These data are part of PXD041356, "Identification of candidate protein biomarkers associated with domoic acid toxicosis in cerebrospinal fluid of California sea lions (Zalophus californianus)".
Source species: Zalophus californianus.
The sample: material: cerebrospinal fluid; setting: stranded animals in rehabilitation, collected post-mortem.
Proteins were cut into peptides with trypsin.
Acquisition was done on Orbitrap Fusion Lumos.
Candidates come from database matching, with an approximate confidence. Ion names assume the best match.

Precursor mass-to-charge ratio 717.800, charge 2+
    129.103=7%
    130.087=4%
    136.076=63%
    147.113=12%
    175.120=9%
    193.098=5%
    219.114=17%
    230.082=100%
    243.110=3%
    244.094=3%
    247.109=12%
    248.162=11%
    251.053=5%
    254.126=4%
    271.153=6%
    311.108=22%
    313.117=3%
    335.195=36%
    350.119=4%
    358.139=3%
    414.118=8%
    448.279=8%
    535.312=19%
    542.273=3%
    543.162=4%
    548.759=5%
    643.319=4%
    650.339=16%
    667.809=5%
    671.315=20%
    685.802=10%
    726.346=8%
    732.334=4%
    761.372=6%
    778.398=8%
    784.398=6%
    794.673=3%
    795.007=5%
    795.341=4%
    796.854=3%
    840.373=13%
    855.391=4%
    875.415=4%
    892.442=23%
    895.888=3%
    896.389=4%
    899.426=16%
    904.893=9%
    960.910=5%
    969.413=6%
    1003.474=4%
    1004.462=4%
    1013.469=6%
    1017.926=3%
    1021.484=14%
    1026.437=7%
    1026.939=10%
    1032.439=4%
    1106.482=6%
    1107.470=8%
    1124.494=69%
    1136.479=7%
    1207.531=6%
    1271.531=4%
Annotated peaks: 147.113 y1; 248.162 y2; 335.195 y3; 448.279 y4; 535.312 y5; 650.339 y6; 778.398 y7; 892.442 y8; 1021.484 y9; 1124.494 y10; 1271.531 y11; 311.108 b2; 414.118 b3; 543.162 b4; 129.103 y1-H2O; 130.087 y1-NH3; 761.372 y7-NH3; 875.415 y8-NH3; 1003.474 y9-H2O; 1004.462 y9-NH3; 1106.482 y10-H2O; 1107.470 y10-NH3; 1207.531 y11-CH4SO; 247.109 b2-CH4SO; 350.119 b3-CH4SO; 685.802 precursor-CH4SO^2; 243.110 int NQ; 244.094 int EN; 251.053 int M(ox)C; 358.139 int NQD; 136.076 Imm-Y
Best hit: YM(ox)CENQDSISTK
Certainty: high, 99%
Mods: oxidation on M2
Formula: C57H91N15O24S2
Explained intensity: 56%
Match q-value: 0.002
Taxon: Zalophus californianus
Precursor neutral mass: 1433.585 Da
Stretches of unproven order: none